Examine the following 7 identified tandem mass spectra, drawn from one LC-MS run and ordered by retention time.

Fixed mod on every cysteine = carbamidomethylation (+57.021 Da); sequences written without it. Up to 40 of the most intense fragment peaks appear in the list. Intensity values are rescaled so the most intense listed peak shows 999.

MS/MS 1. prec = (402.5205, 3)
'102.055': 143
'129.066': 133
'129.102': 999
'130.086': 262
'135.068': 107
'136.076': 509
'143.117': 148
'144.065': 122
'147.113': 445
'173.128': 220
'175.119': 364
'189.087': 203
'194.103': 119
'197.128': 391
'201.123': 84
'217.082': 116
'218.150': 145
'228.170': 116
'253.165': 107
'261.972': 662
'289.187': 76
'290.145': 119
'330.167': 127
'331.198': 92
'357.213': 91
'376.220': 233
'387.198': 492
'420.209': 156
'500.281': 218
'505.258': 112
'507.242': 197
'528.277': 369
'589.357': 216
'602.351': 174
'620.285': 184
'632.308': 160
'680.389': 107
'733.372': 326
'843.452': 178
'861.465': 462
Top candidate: KFEMYSSGEK - 0.90
Peaks accounted for: 147.113 y(1), 420.209 y(4), 507.242 y(5), 129.102 y(1)-H2O, 130.086 y(1)-NH3, 387.198 b(3)-H2O, 194.103 b(3)-H2O 2+, 102.055 immonium E, 136.076 immonium Y

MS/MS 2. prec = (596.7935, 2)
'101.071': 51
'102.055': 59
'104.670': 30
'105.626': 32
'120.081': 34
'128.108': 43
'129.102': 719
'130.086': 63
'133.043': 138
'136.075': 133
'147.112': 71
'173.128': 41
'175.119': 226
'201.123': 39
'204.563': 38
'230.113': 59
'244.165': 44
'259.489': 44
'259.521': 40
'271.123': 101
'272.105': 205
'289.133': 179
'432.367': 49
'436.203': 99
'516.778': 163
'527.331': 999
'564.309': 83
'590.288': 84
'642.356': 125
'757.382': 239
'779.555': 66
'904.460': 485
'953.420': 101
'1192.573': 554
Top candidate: CKFDDPAAIR - 0.99
Peaks accounted for: 175.119 y(1), 527.331 y(5), 642.356 y(6), 757.382 y(7), 904.460 y(8), 516.778 y(9) 2+, 289.133 b(2), 436.203 b(3), 271.123 b(2)-H2O, 272.105 b(2)-NH3, 133.043 a(1), 1192.573 precursor, 120.081 immonium F

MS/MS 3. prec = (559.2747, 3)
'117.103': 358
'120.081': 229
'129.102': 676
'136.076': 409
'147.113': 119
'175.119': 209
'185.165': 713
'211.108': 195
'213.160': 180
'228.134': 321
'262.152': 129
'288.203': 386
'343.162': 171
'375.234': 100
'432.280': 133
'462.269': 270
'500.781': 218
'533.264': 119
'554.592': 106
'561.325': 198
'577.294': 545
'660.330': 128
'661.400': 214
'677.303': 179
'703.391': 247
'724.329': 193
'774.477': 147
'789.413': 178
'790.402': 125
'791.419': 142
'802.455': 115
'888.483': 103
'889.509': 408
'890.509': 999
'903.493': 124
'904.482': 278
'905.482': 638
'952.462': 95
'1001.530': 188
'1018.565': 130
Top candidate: KVPTFSEYM[+15.9949]DSISR - 0.90
Peaks accounted for: 175.119 y(1), 262.152 y(2), 375.234 y(3), 462.269 y(4), 577.294 y(5), 724.329 y(6), 789.413 b(7), 660.330 y(6)-CH4SO, 120.081 immonium F, 136.076 immonium Y

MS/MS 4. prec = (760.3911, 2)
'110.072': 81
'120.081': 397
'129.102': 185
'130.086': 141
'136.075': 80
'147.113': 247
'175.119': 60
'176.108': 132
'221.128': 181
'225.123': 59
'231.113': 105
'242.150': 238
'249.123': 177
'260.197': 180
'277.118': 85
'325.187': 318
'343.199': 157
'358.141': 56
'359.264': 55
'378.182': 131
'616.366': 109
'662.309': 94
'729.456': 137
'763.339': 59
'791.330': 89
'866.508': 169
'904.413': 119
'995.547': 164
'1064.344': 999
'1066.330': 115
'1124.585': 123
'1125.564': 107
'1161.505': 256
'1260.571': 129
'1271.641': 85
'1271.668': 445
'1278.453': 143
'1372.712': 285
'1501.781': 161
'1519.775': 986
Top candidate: FTFEEHLQEVIK - 0.99
Peaks accounted for: 147.113 y(1), 260.197 y(2), 359.264 y(3), 616.366 y(5), 729.456 y(6), 866.508 y(7), 995.547 y(8), 1124.585 y(9), 1271.668 y(10), 1372.712 y(11), 249.123 b(2), 791.330 b(6), 904.413 b(7), 1161.505 b(9), 1260.571 b(10), 129.102 y(1)-H2O, 130.086 y(1)-NH3, 231.113 b(2)-H2O, 378.182 b(3)-H2O, 221.128 a(2), 763.339 a(6), 1519.775 precursor, 242.150 int LQ, 277.118 int FE, 110.072 immonium H, 120.081 immonium F

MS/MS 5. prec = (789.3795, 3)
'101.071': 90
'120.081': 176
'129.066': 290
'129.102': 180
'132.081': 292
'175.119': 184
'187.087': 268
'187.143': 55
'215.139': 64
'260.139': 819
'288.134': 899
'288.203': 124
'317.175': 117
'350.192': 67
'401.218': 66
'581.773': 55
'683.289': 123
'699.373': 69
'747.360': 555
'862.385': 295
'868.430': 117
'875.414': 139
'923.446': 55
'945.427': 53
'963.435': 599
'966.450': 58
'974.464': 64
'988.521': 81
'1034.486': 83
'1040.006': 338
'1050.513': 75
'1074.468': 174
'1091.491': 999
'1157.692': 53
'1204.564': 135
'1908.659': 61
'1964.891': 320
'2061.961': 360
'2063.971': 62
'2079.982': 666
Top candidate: TWLDDKFQQIQTDSNEEIR - 0.99
Peaks accounted for: 175.119 y(1), 288.203 y(2), 747.360 y(6), 862.385 y(7), 963.435 y(8), 1091.491 y(9), 1204.564 y(10), 868.430 y(14) 2+, 1040.006 y(17) 2+, 288.134 b(2), 401.218 b(3), 1034.486 b(8), 581.773 b(9) 2+, 945.427 y(8)-H2O, 1074.468 y(9)-NH3, 974.464 y(16)-H2O 2+, 2061.961 y(17)-NH3, 966.450 b(16)-H2O 2+, 260.139 a(2), 101.071 immonium Q, 120.081 immonium F

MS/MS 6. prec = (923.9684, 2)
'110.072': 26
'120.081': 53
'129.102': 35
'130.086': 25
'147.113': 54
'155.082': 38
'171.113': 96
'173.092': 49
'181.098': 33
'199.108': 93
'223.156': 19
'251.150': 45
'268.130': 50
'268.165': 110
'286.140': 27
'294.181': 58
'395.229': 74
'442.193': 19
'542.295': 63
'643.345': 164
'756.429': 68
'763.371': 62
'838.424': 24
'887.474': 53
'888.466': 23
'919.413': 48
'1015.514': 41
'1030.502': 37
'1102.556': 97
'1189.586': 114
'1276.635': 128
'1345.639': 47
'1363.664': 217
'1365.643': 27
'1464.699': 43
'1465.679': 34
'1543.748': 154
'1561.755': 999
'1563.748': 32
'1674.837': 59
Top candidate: ATLPTSSSSQMITFTFK - 0.99
Peaks accounted for: 147.113 y(1), 294.181 y(2), 395.229 y(3), 542.295 y(4), 643.345 y(5), 756.429 y(6), 887.474 y(7), 1015.514 y(8), 1102.556 y(9), 1189.586 y(10), 1276.635 y(11), 1363.664 y(12), 1464.699 y(13), 1561.755 y(14), 1674.837 y(15), 173.092 b(2), 129.102 y(1)-H2O, 130.086 y(1)-NH3, 1345.639 y(12)-H2O, 1543.748 y(14)-H2O, 155.082 b(2)-H2O, 268.165 b(3)-H2O, 171.113 int PT-CO, 181.098 int PT-H2O, 199.108 int PT, 268.130 int PTS-H2O, 286.140 int PTS, 120.081 immonium F

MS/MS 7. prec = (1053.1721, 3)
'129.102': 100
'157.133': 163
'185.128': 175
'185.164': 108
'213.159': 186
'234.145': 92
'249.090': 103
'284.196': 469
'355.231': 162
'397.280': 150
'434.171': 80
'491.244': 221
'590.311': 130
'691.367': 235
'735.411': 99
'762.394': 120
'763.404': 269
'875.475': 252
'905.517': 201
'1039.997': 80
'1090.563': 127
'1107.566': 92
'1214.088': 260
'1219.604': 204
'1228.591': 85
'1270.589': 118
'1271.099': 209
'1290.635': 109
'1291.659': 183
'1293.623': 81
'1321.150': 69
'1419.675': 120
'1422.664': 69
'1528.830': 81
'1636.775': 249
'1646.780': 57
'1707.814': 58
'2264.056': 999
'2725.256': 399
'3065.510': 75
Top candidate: AITM[+15.9949]GQLYGQFDAVSHEWSDGILAVNYR - 0.90
Peaks accounted for: 735.411 y(6), 905.517 y(8), 1107.566 y(10), 1422.664 y(12), 1646.780 y(14), 1039.997 y(18) 2+, 2264.056 y(20), 1214.088 y(21) 2+, 1270.589 y(22) 2+, 2725.256 y(24), 185.128 b(2), 1090.563 y(10)-NH3, 157.133 a(2), 284.196 int GIL, 355.231 int GILA, 397.280 int ILAV, 434.171 int TM[+15.9949]GQ, 1271.099 y(22) 2+ iso1

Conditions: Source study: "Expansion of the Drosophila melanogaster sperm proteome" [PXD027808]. The sample under study is from Drosophila melanogaster. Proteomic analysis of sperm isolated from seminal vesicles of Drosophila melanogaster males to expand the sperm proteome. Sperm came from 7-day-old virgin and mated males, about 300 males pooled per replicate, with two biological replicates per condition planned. Recorded for this sample: strain: w1118; material: sperm from seminal vesicles; time: 7 days old; medium: cornmeal medium. The digestion used trypsin. MS/MS acquired on Q Exactive.